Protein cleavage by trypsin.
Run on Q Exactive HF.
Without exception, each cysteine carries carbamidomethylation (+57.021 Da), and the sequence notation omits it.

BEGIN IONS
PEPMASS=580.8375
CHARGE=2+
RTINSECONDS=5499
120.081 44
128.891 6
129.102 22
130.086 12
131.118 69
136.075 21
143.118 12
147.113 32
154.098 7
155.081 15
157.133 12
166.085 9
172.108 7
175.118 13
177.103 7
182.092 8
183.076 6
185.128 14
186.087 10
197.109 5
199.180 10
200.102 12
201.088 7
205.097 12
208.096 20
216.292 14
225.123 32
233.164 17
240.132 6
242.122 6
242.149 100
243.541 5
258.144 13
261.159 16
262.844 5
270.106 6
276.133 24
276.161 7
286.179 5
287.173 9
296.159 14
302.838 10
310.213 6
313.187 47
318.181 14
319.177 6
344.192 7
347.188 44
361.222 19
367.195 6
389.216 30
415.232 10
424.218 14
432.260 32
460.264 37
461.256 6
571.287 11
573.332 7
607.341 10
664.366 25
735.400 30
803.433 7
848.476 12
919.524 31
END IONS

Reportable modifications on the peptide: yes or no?
No reportable modification.

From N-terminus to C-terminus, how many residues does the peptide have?
11 residues.

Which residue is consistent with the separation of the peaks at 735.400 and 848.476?
Between the peaks lies a gap of 113.076, matching leucine or isoleucine (L/I), for which the residue mass is 113.084.

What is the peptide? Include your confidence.
IQALAGFIAEK, very high, 99%

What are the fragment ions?
120.081 (imm. F); 129.102 (y1-H2O); 130.086 (y1-NH3); 147.113 (y1); 157.133 (int AL-CO); 172.108 (int QA-CO); 177.103 (int GF-CO); 183.076 (int AE-H2O); 185.128 (int AL); 200.102 (int QA); 201.088 (int AE); 205.097 (int GF); 225.123 (b2-NH3); 233.164 (int FI-CO); 242.149 (b2); 258.144 (y2-H2O); 261.159 (int FI); 276.133 (int AGF); 296.159 (b3-NH3); 313.187 (b3); 318.181 (int GFI); 347.188 (y3); 389.216 (int LAGF); 460.264 (y9²⁺); 607.341 (y5); 664.366 (y6); 735.400 (y7); 848.476 (y8); 919.524 (y9)

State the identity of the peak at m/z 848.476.
m/z 848.476 is assigned as y8, that is, the last 8 residues (LAGFIAEK), charge 1+.

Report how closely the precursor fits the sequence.
m/z (calc) = 580.8373; error = +0.3 ppm.